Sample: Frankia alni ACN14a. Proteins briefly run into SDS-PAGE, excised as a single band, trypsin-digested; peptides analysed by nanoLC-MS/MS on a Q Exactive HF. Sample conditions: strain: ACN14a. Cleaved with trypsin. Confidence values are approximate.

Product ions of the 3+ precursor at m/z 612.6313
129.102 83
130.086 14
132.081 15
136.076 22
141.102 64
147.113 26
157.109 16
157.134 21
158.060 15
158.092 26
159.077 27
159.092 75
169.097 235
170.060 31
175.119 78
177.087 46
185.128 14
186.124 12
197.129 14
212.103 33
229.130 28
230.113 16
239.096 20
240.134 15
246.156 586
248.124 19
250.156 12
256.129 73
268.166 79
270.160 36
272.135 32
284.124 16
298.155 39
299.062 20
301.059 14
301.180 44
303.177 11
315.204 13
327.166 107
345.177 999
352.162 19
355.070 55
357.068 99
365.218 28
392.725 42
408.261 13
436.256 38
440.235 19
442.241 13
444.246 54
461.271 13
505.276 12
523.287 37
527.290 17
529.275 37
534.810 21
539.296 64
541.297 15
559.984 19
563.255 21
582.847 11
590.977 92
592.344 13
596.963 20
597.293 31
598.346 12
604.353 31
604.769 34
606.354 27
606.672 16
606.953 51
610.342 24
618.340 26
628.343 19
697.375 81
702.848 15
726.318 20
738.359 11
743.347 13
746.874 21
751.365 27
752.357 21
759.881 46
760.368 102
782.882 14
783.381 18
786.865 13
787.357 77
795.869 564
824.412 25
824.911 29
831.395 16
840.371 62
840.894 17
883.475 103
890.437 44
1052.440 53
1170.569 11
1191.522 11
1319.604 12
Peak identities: y1+ = 175.119, y2+ = 246.156, y5+ = 529.275, y6+ = 628.343, y7++ = 392.725, y13++ = 782.882, b2+ = 272.135, b4+ = 563.255, b5+ = 726.318, b6+ = 840.371, b8+ = 1052.440, b9++ = 604.769, b11++ = 702.848, b12++ = 738.359, b13++ = 795.869, b14++ = 831.395, y1-H2O+ = 157.109, y1-NH3+ = 158.092, y2-NH3+ = 229.130, y6-H2O+ = 610.342, b9-NH3+ = 1191.522, b13-H2O++ = 786.865, b13-NH3++ = 787.357, prec-NH3+++ = 606.953, int(VPA) = 268.166, int(PAD) = 284.124, Imm-Y = 136.076, y13++ isotope = 783.381
Top hit: RDQYYNPDRVPADAR
Reliability: 0.99
Theoretical neutral mass: 1834.8711 Da
Precursor error: +0.6 ppm
Matched intensity: 36%
From protein: Uncharacterized protein (FRAAL1241, Q0RRB8)
Position in protein: 209-223
Species: Frankia alni
Neutral mass: 1834.872 Da
Residues whose order the peaks leave open: R1-D2, Q3-Y4, P7-D8
Further peaks fit a co-eluting peptide: ATGLSVSAVHQR (2+), giving b3+ = 230.113, y2+ = 303.177, y3+ = 440.235, y6+ = 697.375, y8+ = 883.475